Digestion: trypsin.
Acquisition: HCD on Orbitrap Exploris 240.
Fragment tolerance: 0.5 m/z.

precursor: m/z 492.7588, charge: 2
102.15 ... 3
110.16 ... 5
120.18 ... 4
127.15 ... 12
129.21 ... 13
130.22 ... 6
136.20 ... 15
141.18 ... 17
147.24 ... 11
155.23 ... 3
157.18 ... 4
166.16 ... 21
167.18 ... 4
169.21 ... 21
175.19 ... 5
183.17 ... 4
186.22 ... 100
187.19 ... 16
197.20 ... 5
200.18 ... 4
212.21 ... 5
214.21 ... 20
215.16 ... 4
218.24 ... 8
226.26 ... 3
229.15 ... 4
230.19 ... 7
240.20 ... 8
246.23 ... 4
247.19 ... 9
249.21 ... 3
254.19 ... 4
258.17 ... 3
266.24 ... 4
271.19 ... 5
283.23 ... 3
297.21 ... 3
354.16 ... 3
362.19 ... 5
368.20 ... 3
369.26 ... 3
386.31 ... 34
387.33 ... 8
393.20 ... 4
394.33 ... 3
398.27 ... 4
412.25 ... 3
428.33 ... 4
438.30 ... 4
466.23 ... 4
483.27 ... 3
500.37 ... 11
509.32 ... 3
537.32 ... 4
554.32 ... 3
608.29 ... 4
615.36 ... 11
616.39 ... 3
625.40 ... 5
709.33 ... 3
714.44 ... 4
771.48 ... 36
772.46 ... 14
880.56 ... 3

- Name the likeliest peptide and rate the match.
  NVGVDNPAAK
Estimated probability: 99%

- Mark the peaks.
  186.22 is a(2), 771.48 is y(8), 386.31 is y(4), 214.21 is b(2), 772.46 is y(8) isotope, 129.21 is y(1)-H2O, 147.24 is y(1), 615.36 is y(6), 500.37 is y(5), 218.24 is y(2), 387.33 is y(4) isotope, 271.19 is b(3), 197.20 is b(2)-NH3, 200.18 is y(2)-H2O, 714.44 is y(7), 254.19 is b(3)-NH3, 616.39 is y(6) isotope

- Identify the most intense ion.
  What appears at m/z 186.22 is a(2), namely the first 2 residues (NV), charge 1+, minus CO.

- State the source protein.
  T-complex protein 1 subunit beta (409809, A0A7M7R5N3), residues 72 to 81.

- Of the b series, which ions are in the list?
  b2 and b3.